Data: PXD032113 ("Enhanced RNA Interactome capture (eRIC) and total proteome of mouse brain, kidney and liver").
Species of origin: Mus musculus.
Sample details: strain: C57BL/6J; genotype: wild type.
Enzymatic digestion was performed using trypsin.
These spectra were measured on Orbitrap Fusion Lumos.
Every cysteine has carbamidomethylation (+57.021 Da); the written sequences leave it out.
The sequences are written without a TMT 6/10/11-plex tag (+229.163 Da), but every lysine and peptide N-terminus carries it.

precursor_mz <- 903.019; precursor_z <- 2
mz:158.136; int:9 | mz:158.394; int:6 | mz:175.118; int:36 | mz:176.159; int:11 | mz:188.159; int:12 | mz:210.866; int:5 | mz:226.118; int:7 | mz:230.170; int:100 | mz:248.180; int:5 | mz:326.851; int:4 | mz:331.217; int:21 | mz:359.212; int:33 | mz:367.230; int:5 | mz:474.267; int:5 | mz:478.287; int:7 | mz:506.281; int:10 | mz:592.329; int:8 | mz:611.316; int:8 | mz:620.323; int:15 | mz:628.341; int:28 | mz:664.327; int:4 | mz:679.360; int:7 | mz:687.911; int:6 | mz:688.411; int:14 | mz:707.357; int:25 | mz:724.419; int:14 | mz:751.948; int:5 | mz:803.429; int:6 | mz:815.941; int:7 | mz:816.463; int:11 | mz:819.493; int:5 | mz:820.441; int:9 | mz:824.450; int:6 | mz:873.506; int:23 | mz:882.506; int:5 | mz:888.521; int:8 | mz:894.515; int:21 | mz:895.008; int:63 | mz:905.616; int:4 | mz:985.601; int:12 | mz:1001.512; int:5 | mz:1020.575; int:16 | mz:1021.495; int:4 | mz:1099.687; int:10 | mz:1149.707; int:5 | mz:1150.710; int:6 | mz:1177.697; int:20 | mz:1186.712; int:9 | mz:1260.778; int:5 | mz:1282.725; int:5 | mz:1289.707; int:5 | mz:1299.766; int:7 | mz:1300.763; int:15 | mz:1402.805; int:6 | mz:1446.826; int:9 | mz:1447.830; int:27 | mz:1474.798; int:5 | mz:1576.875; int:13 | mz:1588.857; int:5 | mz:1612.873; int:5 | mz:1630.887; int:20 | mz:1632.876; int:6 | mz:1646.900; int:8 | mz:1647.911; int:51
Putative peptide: EFNSIKPGAVER
Est. probability: 99%
Competing matches: nothing close
PTMs: only the fixed ones | Calculated monoisotopic mass: 1804.0249 Da | Cleavages seen: 9 of 11 | Protein match: APOBEC1 complementation factor (A1cf, Q5YD48) | Location: 250-261 | Organism: Mus musculus | Measured neutral mass: 1804.023 Da
Ion assignments: 175.118 y1 | 226.118 int. PGA | 230.170 cleaved tag | 331.217 a1 | 359.212 b1 | 474.267 y4 | 478.287 a2 | 506.281 b2 | 592.329 a3 | 611.316 y6-NH3 | 620.323 b3 | 628.341 y6 | 679.360 a4 | 707.357 b4 | 820.441 b5 | 894.515 p-NH3(2+) | 985.601 y7 | 1149.707 a6 | 1150.710 a6+i | 1177.697 b6 | 1282.725 y10-NH3 | 1299.766 y10 | 1402.805 b9 | 1446.826 y11